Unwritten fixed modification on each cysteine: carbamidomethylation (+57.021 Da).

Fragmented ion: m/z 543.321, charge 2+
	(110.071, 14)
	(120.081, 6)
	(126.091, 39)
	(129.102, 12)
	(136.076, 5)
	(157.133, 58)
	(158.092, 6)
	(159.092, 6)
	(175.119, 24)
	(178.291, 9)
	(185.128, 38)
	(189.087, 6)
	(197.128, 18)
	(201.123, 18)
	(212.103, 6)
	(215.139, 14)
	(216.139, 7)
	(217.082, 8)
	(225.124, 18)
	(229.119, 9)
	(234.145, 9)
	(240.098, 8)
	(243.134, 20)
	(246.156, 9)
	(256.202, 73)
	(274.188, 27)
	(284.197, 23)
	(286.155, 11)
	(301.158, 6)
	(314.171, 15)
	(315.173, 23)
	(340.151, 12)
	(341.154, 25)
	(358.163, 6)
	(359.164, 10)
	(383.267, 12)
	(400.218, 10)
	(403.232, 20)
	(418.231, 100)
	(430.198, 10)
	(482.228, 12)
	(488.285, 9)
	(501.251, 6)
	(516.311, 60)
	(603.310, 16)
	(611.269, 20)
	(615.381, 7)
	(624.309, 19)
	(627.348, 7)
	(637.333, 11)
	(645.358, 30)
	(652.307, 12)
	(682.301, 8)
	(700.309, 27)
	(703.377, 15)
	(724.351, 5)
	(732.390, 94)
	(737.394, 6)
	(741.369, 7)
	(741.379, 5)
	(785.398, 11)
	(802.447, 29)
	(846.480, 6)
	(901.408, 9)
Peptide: K(ac)LVWVPSSK
P(correct): 90%
Modified residues: acetylation on K1; Monoisotopic mass: 1084.6281 Da; Share of listed intensity explained: 28%; From protein: Myosin-9 (Myh9, Q8VDD5); Protein positions: 30-38; Protein's organism: Mus musculus; Neutral mass: 1084.627 Da; Stretches of unproven order: K1-L2, W4-V5, P6-S7, S8-K9
Fragment ions: 234.145: y2; 418.231: y4; 703.377: y6; 802.447: y7; 284.197: b2; 383.267: b3; 129.102: y1-H2O; 400.218: y4-H2O; 256.202: a2; 126.091: Imm-K(ac)-NH3; 159.092: Imm-W

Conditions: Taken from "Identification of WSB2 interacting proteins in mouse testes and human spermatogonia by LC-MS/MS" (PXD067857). The study covers Homo sapiens and Mus musculus. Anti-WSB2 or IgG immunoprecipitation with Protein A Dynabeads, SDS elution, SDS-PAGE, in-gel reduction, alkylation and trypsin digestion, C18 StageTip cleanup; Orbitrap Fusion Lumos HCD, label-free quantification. Sample conditions: material: testis lysate; treatment: anti-WSB2 pull-down. Digestion enzyme: trypsin. Instrument: Orbitrap Fusion Lumos. Multiply charged fragments may be listed at their singly charged m/z, since the data were charge-deconvoluted.